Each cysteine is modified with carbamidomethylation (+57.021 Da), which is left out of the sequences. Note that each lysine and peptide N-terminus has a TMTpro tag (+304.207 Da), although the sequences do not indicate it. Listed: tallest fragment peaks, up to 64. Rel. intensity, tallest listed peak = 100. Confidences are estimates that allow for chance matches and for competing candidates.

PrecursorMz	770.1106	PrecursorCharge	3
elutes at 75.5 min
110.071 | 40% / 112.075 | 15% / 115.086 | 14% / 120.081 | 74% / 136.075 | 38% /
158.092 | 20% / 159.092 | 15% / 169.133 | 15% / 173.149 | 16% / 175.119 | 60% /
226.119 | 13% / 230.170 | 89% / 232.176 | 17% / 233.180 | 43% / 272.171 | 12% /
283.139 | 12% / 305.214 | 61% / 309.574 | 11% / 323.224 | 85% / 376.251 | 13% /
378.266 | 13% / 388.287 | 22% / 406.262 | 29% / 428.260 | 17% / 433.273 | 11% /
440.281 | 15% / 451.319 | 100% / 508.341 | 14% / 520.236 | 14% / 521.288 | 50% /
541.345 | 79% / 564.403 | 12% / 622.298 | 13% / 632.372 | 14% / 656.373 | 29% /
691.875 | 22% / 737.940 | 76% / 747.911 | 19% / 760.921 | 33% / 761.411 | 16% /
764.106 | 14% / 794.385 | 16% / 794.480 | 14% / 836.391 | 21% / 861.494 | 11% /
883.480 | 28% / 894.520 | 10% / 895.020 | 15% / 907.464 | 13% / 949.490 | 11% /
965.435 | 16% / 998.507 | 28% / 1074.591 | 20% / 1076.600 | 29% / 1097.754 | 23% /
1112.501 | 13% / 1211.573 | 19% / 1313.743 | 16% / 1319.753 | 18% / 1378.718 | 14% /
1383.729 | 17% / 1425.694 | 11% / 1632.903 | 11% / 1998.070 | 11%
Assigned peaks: 451.319 is y1 +K, 1097.754 is y4 +TIK, 794.480 is y8^2, 894.520 is y10^2 +AE, 406.262 is b1 +T, 521.288 is b2 +N[Deamidated], 836.391 is b5 +AEN[Deamidated], 965.435 is b6 +E, 1112.501 is b7 +F, 1211.573 is b8 +V, 1425.694 is b10 +TI, 378.266 is a1, 764.106 is precursor-H2O^3, 120.081 is immonium F, 305.214 is cleaved tag, 895.020 is y10^2 M+1
Rank 1: TN[Deamidated]AEN[Deamidated]EFVTIKK 0.99
Mods: deamidation on N2 and deamidation on N5 | Formula: C85[13C]21H173N17[15N]6O32 | Theoretical neutral mass: 2307.3144 Da | Explained intensity: 29% | Protein: Keratin, type II cytoskeletal 1 (KRT1, P04264) | Location: 278-289 | Residues the ladder does not order: A3-E4, T9-I10

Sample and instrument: organism=Homo sapiens. Peptides were generated by digestion with trypsin. Recorded with HCD fragmentation (instrument: Orbitrap Exploris 480).